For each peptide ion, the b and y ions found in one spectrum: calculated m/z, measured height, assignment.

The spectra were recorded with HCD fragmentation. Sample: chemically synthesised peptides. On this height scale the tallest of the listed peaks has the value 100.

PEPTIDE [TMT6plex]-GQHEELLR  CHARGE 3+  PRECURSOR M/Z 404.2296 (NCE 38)
175.119	50	y1
276.658	22	b3(2+)
287.192	35	b1
288.203	13	y2
341.180	19	b4(2+)
398.719	7	y6(2+)
401.287	26	y3
405.701	17	b5(2+)
415.250	100	b2
462.243	2	b6(2+)
530.330	37	y4
552.309	14	b3
659.372	35	y5
681.352	1	b4
796.431	3	y6

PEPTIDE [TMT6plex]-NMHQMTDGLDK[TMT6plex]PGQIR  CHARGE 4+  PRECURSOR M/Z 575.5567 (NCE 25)
306.660	18	b3(2+)
370.689	100	b4(2+)
436.209	27	b5(2+)
464.301	45	y6(2+)
475.254	18	b2
486.733	9	b6(2+)
521.814	9	y7(2+)
544.247	18	b7(2+)
563.305	18	y13(3+)
570.336	18	y5
577.297	9	b11(3+)
606.867	45	y9(2+)
612.313	45	b3
664.380	45	y10(2+)
686.813	9	b10(2+)
714.904	91	y11(2+)
780.424	91	y12(2+)
844.454	18	y13(2+)

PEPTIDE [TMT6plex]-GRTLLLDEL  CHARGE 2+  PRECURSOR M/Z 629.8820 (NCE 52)
132.102	100	y1
287.192	65	b1
329.216	75	b4(2+)
385.758	50	b5(2+)
442.300	20	b6(2+)
443.293	40	b2
499.813	40	b7(2+)
544.340	25	b3
657.424	45	b4
770.509	30	b5
883.593	5	b6
998.620	10	b7

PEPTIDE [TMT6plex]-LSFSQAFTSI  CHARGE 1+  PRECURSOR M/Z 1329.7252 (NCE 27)
343.254	24	b1
430.286	15	b2
577.355	31	b3
664.387	24	b4
792.445	59	b5
863.482	100	b6
987.478	3	y9
1010.551	91	b7
1111.599	76	b8
1198.631	39	b9

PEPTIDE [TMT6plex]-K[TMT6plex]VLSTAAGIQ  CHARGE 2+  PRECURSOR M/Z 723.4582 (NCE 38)
147.076	37	y1
260.160	8	y2
388.219	1	y4
494.334	32	b5(2+)
529.852	51	b6(2+)
565.371	48	b7(2+)
587.428	11	b1
593.882	100	b8(2+)
650.424	6	b9(2+)
686.497	7	b2
799.581	7	b3
886.613	5	b4
987.660	6	b5
1058.697	7	b6
1129.734	7	b7
1186.756	15	b8

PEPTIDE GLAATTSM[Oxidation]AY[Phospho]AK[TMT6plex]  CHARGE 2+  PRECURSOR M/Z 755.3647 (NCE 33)
171.113	23	b2
242.150	64	b3
313.187	22	b4
376.276	79	y1
414.235	11	b5
447.313	71	y2
498.227	33	y6(2+)
548.751	15	y7(2+)
599.275	18	y8(2+)
690.343	67	y3
761.380	100	y4
908.415	36	y5
995.447	57	y6
1096.495	38	y7
1134.454	7	b11
1197.542	20	y8

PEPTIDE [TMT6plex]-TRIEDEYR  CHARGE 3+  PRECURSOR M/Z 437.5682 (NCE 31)
175.119	25	y1
244.163	15	b2(2+)
331.218	4	b1
338.182	72	y2
365.226	14	b4(2+)
422.740	100	b5(2+)
467.225	34	y3
487.261	93	b6(2+)
490.743	2	y7(2+)
568.793	21	b7(2+)
582.252	26	y4
711.294	14	y5
824.378	6	y6
844.473	1	b5
973.515	2	b6

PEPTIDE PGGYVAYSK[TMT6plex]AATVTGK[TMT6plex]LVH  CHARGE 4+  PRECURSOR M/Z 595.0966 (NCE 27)
155.081	16	b2
156.077	100	y1
212.103	22	b3
255.145	13	y2
368.229	2	y3
375.166	38	b4
391.758	6	y5(2+)
442.282	13	y6(2+)
474.235	23	b5
491.816	4	y7(2+)
542.340	12	y8(2+)
545.272	14	b6
557.350	25	y12(3+)
576.816	10	b9(2+)
577.858	5	y9(2+)
611.705	34	y13(3+)
635.384	82	y14(3+)
647.853	12	b11(2+)
668.407	38	y15(3+)
670.719	5	b16(3+)
698.377	5	b12(2+)
708.414	18	b17(3+)
722.761	9	y16(3+)
741.768	56	y17(3+)
760.775	41	y18(3+)
782.509	6	y5
835.522	7	y12(2+)
883.556	11	y6
917.054	7	y13(2+)
952.572	6	y14(2+)
982.625	3	y7
1083.672	6	y8